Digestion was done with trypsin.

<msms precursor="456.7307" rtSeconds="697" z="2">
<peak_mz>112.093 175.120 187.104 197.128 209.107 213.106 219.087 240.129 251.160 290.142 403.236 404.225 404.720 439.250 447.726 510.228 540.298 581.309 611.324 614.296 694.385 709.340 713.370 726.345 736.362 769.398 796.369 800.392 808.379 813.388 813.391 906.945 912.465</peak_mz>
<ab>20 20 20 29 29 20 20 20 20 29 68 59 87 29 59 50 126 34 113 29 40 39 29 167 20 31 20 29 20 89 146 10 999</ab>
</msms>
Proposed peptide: VSDAHLDR, confident
Formula: C37H61N13O14 | Precursor neutral mass: 911.447 Da
Matched peaks: 175.120 (y1); 290.142 (y2); 403.236 (y3); 540.298 (y4); 611.324 (y5); 726.345 (y6); 813.388 (y7); 510.228 (b5); 709.340 (y6-NH3); 796.369 (y7-NH3); 447.726 (prec-H2O++)